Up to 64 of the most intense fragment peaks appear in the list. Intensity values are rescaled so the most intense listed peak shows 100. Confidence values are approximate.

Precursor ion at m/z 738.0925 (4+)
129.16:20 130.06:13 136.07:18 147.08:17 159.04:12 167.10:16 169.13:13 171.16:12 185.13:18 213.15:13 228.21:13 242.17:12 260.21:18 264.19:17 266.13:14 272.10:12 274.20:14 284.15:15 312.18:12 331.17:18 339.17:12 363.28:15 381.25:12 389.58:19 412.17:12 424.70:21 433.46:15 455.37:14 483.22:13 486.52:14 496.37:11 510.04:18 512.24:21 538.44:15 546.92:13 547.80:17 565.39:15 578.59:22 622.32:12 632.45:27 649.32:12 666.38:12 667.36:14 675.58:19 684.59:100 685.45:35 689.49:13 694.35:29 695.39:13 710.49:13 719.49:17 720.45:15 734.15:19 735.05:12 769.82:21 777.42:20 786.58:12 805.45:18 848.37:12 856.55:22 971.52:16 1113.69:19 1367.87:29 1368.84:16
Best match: unidentified
Observed mass: 2948.341 Da

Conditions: The sample was sourced from Mus musculus. Measured on Orbitrap Fusion Lumos. Fragment m/z values are accurate only to about 0.5.